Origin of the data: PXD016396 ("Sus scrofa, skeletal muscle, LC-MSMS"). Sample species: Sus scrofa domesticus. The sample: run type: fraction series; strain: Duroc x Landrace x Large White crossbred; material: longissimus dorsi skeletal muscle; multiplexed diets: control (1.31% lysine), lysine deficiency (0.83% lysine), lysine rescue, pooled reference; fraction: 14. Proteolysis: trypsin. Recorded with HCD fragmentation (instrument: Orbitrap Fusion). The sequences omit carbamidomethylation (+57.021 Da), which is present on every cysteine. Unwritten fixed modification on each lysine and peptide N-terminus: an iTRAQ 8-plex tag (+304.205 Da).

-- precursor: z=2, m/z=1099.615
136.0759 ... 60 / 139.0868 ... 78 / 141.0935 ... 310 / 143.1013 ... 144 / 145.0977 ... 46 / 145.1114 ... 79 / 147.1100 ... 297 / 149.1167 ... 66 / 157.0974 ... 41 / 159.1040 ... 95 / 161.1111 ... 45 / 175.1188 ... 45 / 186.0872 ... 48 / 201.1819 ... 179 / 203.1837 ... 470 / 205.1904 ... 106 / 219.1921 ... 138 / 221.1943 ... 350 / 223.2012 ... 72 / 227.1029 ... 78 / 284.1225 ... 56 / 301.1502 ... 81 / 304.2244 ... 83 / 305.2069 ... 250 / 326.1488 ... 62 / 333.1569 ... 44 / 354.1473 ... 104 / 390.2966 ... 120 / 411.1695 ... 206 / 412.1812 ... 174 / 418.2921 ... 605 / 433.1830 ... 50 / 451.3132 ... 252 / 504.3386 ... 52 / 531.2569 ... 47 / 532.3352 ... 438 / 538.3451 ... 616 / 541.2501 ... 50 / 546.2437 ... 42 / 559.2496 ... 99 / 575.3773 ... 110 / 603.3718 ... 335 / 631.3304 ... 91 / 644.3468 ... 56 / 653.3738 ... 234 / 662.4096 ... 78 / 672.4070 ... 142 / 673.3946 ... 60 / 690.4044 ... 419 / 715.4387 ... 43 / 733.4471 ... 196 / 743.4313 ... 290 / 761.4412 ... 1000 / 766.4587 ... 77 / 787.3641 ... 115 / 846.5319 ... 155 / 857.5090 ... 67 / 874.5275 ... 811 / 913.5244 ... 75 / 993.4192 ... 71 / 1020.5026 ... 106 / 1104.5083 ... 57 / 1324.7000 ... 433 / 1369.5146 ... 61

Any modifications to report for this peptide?
Nope.

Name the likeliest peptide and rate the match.
LNASAIPEGQFIDSK
P(correct): 0.99

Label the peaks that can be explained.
{"y1": 451.3132, "y2": 538.3451, "y3": 653.3738, "y4": 766.4587, "y5": 913.5244, "y9": 1324.7000, "b1": 418.2921, "b2": 532.3352, "b3": 603.3718, "b4": 690.4044, "b5": 761.4412, "b6": 874.5275, "b5-H2O": 743.4313, "b6-NH3": 857.5090, "a1": 390.2966, "a2": 504.3386, "a3": 575.3773, "a4": 662.4096, "a5": 733.4471, "a6": 846.5319, "int. NA": 186.0872, "int. PE": 227.1029, "int. PEG": 284.1225, "int. PEGQ": 412.1812, "int. PEGQF": 559.2496}

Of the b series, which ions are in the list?
b1, b2, b3, b4, b5 and b6.

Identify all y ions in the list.
y1, y2, y3, y4, y5 and y9.

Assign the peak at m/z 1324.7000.
mz=1324.7000; ion=y9; description=the last 9 residues (PEGQFIDSK), charge 1+